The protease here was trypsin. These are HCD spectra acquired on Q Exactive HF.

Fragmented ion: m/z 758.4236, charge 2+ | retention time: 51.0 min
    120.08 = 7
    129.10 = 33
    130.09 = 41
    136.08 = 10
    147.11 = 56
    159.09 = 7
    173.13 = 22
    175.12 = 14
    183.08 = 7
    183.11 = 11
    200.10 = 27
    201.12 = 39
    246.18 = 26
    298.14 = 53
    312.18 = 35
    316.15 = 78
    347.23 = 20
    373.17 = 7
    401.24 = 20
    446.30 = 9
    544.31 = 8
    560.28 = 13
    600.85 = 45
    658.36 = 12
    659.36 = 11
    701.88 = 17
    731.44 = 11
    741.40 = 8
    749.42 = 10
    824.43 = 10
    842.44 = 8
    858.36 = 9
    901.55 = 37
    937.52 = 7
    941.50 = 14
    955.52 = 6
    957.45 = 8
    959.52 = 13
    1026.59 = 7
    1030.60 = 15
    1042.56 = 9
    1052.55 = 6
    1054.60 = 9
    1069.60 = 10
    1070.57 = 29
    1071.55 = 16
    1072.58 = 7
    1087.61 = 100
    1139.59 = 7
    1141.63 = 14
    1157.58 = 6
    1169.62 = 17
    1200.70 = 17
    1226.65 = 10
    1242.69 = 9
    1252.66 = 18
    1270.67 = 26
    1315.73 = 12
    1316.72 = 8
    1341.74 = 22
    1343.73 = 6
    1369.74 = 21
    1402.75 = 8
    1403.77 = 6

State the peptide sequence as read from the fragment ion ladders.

The precursor at m/z 758.4236 with charge 2+ has a neutral mass of 1514.833 Da.

From a start of water plus a proton (19.018), the y ions read from the C-terminal end:
y1 147.11: +128.09 = K
y2 246.18: +99.07 = V
y3 347.23: +101.05 = T
y4 446.30: +99.07 = V
y6 731.44: +285.14 = a gap consistent with E + R, or V + W
y8 901.55: +170.11 = a gap consistent with A + V, or G + L/I
y9 1030.60: +129.05 = E
y10 1087.61: +57.01 = G
y11 1200.70: +113.09 = L/I
y12 1315.73: +115.03 = D
y13 1402.75: +87.02 = S
Final y -> MH+: 113.09 = L/I

Start at 1.007 (a proton) and follow the b series from the N-terminus:
b2 201.12: +200.11 = a gap consistent with L/I + S, or T + V
b3 316.15: +115.03 = D
b? 941.50: +625.35 = a gap, not read here
b? 1169.62: +228.12 = a gap consistent with D + L/I, or E + V
b? 1270.67: +101.05 = T
b? 1369.74: +99.07 = V
Spacing between the final b ion and MH+ minus water: 128.09 = K

Given the precursor mass, the b ion at 941.50 and the y ion at 731.44 break bonds that are 156.09 apart: R
Given the precursor mass, the b ion at 941.50 and the y ion at 446.30 break bonds that are 129.05 apart: E

That gives LSDLGE(170.11 Da)REVTVK; these steps do not settle the rest. Read L as L or I.

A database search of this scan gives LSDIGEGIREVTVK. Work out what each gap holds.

GI weighs 170.106, for the gap of 170.11.
Whole peptide: calculated 1514.830 Da, measured 1514.833.

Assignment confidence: confident, 99%
Peak annotations: 147.11 [y1 +K], 246.18 [y2 +V], 347.23 [y3 +T], 446.30 [y4 +V], 731.44 [y6 +RE], 901.55 [y8 +GI], 1030.60 [y9 +E], 1087.61 [y10 +G], 544.31 [y10^2], 1200.70 [y11 +I], 600.85 [y11^2], 1315.73 [y12 +D], 658.36 [y12^2], 1402.75 [y13 +S], 701.88 [y13^2], 201.12 [b2 +LS], 316.15 [b3 +D], 941.50 [b9], 1169.62 [b11 +EV], 1270.67 [b12 +T], 1369.74 [b13 +V], 129.10 [y1-H2O], 130.09 [y1-NH3], 1069.60 [y10-H2O], 183.11 [b2-H2O], 298.14 [b3-H2O], 1052.55 [b10-H2O], 1252.66 [b12-H2O], 173.13 [a2], 1141.63 [a11], 1341.74 [a13], 749.42 [precursor-H2O^2], 373.17 [int SDIG]